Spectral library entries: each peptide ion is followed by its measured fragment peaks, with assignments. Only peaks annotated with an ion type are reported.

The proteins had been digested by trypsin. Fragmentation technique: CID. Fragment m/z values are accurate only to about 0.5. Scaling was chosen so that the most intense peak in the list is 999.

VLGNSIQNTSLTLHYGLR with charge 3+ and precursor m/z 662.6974
mz=508.24 y=21 id=y4
mz=530.48 y=32 id=y9²⁺
mz=580.63 y=77 id=y10²⁺
mz=693.31 y=81 id=y12-NH3²⁺ or y12-H2O²⁺
mz=702.14 y=168 id=y12²⁺
mz=758.68 y=170 id=y13²⁺
mz=802.25 y=173 id=y14²⁺
mz=859.28 y=121 id=y7 or y15²⁺
mz=878.91 y=132 id=y16-NH3²⁺ or y16-H2O²⁺
mz=887.75 y=999 id=y16²⁺
mz=944.18 y=50 id=y17²⁺
Confidence in the match: confident

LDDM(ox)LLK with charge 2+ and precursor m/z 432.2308
mz=129.13 y=31 id=y1-H2O
mz=130.09 y=40 id=y1-NH3
mz=147.11 y=101 id=y1
mz=201.11 y=98 id=a2
mz=229.15 y=184 id=b2
mz=260.28 y=76 id=y2
mz=344.25 y=44 id=b3
mz=491.25 y=42 id=b4
mz=520.34 y=76 id=y4
mz=586.29 y=38 id=b5-H2O
mz=604.30 y=124 id=b5
mz=618.29 y=105 id=y5-NH3
mz=635.36 y=999 id=y5
mz=636.36 y=101 id=y5 M+1
mz=689.39 y=31 id=a6
mz=699.35 y=75 id=b6-H2O
mz=717.43 y=153 id=b6
mz=718.50 y=25 id=b6 M+1
mz=732.43 y=45 id=y6-H2O
mz=750.41 y=796 id=y6
mz=751.42 y=129 id=y6 M+1
Confidence in the match: fairly confident
Not ruled out: IDDLM(ox)LK (doubtful)

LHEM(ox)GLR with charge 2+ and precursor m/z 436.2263
mz=175.13 y=44 id=y1
mz=223.19 y=76 id=a2
mz=233.16 y=28 id=b2-H2O
mz=234.18 y=164 id=b2-NH3
mz=251.21 y=635 id=b2
mz=345.30 y=86 id=y3
mz=362.26 y=94 id=b3-H2O
mz=363.29 y=167 id=b3-NH3
mz=364.25 y=27 id=b3-NH3 M+1
mz=492.29 y=205 id=y4
mz=493.31 y=41 id=y4 M+1
mz=527.21 y=30 id=b4
mz=584.34 y=28 id=b5
mz=621.31 y=999 id=y5
mz=622.32 y=206 id=y5 M+1
mz=697.38 y=34 id=b6
mz=758.46 y=25 id=y6
Confidence in the match: confident